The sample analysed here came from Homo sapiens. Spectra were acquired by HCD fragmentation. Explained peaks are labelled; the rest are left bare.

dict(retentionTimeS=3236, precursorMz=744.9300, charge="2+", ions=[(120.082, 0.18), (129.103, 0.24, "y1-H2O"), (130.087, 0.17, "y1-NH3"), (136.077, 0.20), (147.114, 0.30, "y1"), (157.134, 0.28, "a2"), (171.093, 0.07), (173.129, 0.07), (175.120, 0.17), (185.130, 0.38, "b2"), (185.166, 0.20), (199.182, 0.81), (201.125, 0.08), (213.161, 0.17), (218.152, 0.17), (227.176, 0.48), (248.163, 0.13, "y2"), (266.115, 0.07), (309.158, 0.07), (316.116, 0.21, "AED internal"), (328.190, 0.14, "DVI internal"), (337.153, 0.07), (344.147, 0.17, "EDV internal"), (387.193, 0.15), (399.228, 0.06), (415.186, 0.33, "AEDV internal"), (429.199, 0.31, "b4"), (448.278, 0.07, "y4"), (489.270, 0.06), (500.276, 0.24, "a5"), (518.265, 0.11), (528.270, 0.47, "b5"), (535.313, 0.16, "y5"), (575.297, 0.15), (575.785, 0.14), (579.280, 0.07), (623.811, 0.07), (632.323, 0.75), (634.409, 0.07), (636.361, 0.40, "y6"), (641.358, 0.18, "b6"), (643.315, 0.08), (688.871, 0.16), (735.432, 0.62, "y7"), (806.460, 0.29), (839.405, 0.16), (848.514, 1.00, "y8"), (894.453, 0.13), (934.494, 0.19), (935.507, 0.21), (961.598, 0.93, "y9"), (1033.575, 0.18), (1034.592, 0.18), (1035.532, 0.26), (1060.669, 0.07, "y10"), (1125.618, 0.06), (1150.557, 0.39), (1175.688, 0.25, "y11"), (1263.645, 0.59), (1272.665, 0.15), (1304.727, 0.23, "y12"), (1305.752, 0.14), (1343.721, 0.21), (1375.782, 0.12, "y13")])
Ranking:
1. IAEDVIIVTSSLTK (confident)
Modifications: none
Formula: C66H117N15O23
Protein's organism: Homo sapiens
Observed mass: 1487.845 Da
Residues whose order the peaks leave open: S11-L12
Likely co-fragmented peptide: LILDNDGDRLFAK/2 at m/z 745.41, with y2 218.152, b2 227.176, y5 634.409, y7 806.460, y9 1035.532, y10 1150.557, y11 1263.645, b11 1272.665